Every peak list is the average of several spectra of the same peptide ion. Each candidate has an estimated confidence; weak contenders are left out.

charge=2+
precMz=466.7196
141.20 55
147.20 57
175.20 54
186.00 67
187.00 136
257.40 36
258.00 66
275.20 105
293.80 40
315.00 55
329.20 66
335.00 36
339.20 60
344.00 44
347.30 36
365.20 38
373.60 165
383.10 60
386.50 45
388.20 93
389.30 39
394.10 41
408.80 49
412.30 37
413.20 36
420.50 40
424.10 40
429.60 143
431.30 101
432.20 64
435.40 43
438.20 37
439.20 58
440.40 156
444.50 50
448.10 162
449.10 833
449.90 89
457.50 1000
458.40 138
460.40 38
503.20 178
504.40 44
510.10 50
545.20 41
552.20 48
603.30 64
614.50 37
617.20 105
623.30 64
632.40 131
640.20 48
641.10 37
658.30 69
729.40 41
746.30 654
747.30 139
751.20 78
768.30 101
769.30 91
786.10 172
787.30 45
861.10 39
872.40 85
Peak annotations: y1 147.20, y2 275.20, y3 388.20, y4 503.20, y5 632.40, y6 746.30, y6 2+ 373.60, y7 2+ 431.30, b2 187.00, b5 545.20, b6 658.30, b7 786.10, y2-NH3 258.00, b6-H2O 640.20, b7-H2O 768.30, precursor-H2O 2+ 457.50, y4 13C 504.40, y6 13C 747.30
Candidate peptides:
* ADNEDIQK (confident, 99%)
PTMs: none | Formula: C37H61N11O17 | Intensity explained: 48% | Cleavages seen: 7 of 7 | Protein: Tropomyosin (cdc8, Q02088) | Location: 71-78 | Order taken from the database: none

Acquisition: The material is from Schizosaccharomyces pombe. Dissociation method: CID. Low-resolution MS/MS; allow 0.5 m/z on fragment masses.